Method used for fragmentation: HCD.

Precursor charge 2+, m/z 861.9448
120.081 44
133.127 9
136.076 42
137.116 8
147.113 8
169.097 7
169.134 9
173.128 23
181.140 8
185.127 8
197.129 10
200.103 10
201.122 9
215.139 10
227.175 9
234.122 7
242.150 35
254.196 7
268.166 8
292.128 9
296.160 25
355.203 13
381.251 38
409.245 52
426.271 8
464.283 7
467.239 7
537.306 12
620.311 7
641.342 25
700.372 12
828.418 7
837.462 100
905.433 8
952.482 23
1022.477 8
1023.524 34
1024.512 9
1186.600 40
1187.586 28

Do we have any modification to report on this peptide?
Yes. On the peptide: cyclisation to pyroglutamate on the N-terminus.

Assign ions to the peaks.
147.113 -> y1 +K, 355.203 -> y3 +HA, 641.342 -> y6 +SAQ, 837.462 -> y8 +PV, 952.482 -> y9 +D, 1023.524 -> y10 +A, 1186.600 -> y11 +Y, 296.160 -> b3 +(pyro)-QAL, 409.245 -> b4 +L, 537.306 -> b5 +Q, 700.372 -> b6 +Y, 201.122 -> y2-NH3, 268.166 -> a3, 381.251 -> a4, 169.134 -> int(PV-CO), 185.127 -> int(AL), 197.129 -> int(PV), 200.103 -> int(AQ), 227.175 -> int(LL), 242.150 -> int(LQ), 292.128 -> int(QY), 426.271 -> int(ALLQ), 136.076 -> immonium Y

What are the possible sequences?
- (pyro)-QALLQYADPVSAQHAK	99%

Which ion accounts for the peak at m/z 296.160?
Peak m/z 296.160 -> b3: the first 3 residues (QAL), charge 1+.

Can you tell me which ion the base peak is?
That's y8 at m/z 837.462, in other words the last 8 residues (PVSAQHAK), charge 1+.